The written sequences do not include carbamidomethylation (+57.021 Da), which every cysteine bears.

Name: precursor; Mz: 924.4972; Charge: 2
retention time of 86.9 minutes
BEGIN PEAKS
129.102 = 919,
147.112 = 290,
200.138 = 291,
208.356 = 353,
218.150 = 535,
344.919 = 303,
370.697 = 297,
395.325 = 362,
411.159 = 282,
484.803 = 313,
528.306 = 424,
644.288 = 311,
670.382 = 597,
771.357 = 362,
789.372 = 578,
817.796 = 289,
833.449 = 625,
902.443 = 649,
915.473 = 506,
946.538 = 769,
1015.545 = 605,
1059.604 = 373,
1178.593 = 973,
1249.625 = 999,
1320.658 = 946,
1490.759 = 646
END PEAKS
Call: KASAGLAAYILQQGEEAK (99%)
Calculated monoisotopic mass: 1846.9789 Da | Explained intensity: 84% | Bonds covered: 10 of 17 | Protein match: Phosphoglucomutase (BATR1942_02255, A0ABN3Z9K5) | Protein's organism: Bacillus atrophaeus | Precursor neutral mass: 1846.980 Da | Order not shown by the fragments: K1-A2, S3-A4, G5-L6, Q12-E16
Fragment annotation: 129.102 [y1-H2O], 147.112 [y1], 200.138 [b2], 218.150 [y2], 528.306 [b6], 644.288 [y6-NH3], 670.382 [b8], 771.357 [y7-H2O], 789.372 [y7], 833.449 [b9], 902.443 [y8], 915.473 [prec-H2O(2+)], 946.538 [b10], 1015.545 [y9], 1059.604 [b11], 1178.593 [y10], 1249.625 [y11], 1320.658 [y12], 1490.759 [y14]

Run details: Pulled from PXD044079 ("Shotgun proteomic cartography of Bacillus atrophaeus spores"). The specimen is from Bacillus atrophaeus ATCC 9372. The protease used was trypsin. Instrument of acquisition: Q Exactive HF.